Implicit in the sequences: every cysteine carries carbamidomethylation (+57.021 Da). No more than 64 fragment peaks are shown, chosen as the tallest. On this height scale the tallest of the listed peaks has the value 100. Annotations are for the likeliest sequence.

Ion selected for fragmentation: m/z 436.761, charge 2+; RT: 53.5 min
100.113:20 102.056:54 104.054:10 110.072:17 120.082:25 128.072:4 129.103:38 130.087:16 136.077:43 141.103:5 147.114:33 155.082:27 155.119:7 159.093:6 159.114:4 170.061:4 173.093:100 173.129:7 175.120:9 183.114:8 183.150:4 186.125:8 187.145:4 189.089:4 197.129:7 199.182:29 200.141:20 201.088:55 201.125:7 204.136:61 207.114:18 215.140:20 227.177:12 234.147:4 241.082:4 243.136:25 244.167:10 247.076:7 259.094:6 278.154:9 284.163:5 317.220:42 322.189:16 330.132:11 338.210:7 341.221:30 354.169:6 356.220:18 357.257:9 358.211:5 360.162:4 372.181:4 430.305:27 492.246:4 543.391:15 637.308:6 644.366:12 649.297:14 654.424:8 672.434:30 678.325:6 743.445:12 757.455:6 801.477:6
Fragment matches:
m/z 147.114: y1
m/z 204.136: y2
m/z 317.220: y3
m/z 430.305: y4
m/z 543.391: y5
m/z 672.434: y6
m/z 801.477: y7
m/z 201.088: b2
m/z 330.132: b3
m/z 129.103: y1-18
m/z 130.087: y1-17
m/z 186.125: y2-18
m/z 654.424: y6-18
m/z 173.093: a2
m/z 338.210: int EIL-18
m/z 354.169: int EEI-18
m/z 356.220: int EIL
m/z 372.181: int EEI
m/z 102.056: imm. E
Assignment: AEEILLGK (firm, 99%)
Chemical formula: C39H69N9O13
Calculated monoisotopic mass: 871.5015 Da
Matched intensity: 51%
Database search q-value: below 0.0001
From protein: Aspartate transaminase (AAT1, A0A1D8PHC9)
Organism: Candida albicans
Observed mass: 871.507 Da
Residues whose order the peaks leave open: none

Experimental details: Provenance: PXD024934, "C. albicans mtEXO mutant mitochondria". Sample species: Candida albicans. Isolated mitochondria; filter-aided sample preparation with trypsin digestion on 30 kDa spin filters; LC-MS/MS on an LTQ Orbitrap Elite. Protease used: trypsin. Instrument: LTQ Orbitrap Elite, HCD.